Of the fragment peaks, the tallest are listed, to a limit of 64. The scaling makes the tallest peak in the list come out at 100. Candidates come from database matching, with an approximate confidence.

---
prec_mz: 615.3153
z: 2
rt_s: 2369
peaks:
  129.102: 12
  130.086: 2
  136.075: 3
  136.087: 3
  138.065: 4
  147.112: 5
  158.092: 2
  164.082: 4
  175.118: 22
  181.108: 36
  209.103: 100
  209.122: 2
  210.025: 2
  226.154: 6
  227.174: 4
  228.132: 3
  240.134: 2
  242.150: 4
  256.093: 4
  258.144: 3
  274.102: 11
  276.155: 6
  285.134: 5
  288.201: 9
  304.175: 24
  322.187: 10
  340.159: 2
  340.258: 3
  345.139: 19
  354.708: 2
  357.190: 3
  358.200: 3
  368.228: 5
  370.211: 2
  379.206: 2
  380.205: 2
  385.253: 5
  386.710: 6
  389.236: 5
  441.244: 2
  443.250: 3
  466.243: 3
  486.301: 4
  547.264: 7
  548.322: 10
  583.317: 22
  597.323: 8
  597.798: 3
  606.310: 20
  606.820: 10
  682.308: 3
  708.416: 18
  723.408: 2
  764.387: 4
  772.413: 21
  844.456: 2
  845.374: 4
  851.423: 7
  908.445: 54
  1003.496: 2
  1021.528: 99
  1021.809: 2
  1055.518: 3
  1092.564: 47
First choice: HALGSSEYPIR
Confidence: near certain
Modified residues: none; Theoretical neutral mass: 1228.6200 Da; Precursor mass error: -3.2 ppm; Intensity explained: 68%; Bond coverage: 9 of 10; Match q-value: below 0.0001; Stretches of unproven order: S6-E7
Labelled peaks:
m/z 175.118: y1
m/z 288.201: y2
m/z 385.253: y3
m/z 548.322: y4
m/z 764.387: y6
m/z 851.423: y7
m/z 908.445: y8
m/z 1021.528: y9
m/z 1092.564: y10
m/z 209.103: b2
m/z 322.187: b3
m/z 379.206: b4
m/z 466.243: b5
m/z 682.308: b7
m/z 845.374: b8
m/z 1055.518: b10
m/z 158.092: y1-NH3
m/z 368.228: y3-NH3
m/z 304.175: b3-H2O
m/z 181.108: a2
m/z 606.310: precursor-H2O 2+
m/z 240.134: int LGS-H2O
m/z 242.150: int ALG
m/z 258.144: int LGS
m/z 136.075: imm Y

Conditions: The origin of the sample is Cricetulus griseus. Conditions of this sample: strain: CHO-K1 (monoclonal antibody producing); material: cells; medium: SFM-II; treatment: temperature shift to 31 °C. The enzyme used for digestion was trypsin. Note that the data were acquired on Orbitrap Eclipse with HCD fragmentation.